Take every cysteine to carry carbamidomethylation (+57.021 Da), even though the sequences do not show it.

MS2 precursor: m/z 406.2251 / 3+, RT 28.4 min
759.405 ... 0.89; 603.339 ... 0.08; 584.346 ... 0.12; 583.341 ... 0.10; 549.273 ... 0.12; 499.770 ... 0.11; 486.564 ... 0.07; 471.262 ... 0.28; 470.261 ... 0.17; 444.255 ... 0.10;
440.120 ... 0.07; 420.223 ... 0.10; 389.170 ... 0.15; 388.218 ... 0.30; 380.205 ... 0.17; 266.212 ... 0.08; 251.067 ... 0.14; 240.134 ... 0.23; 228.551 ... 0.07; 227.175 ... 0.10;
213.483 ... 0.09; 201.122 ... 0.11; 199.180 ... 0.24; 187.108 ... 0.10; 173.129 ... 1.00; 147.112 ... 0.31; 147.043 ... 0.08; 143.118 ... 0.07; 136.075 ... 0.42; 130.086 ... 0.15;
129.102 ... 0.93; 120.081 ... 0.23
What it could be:
1) SLEKPLECIK (confidence 99%)
Formula: C53H93N13O17S
Calculated monoisotopic mass: 1215.6533 Da
Precursor error: +0.1 ppm
Explained intensity: 56%
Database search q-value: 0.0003
Order not shown by the fragments: S1-L2, P5-L6, C8-I9
Fragment matches: y1-H2O (129.102), y1-NH3 (130.086), y1 (147.112), a2 (173.129), b2 (201.122), y6++ (380.205), y3 (420.223), y7++ (444.255), y8-H2O++ (499.770), y4 (549.273), y6 (759.405)

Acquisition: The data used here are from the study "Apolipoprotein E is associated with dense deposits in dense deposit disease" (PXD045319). Sample origin: Homo sapiens. The protein sample was treated with trypsin for digestion.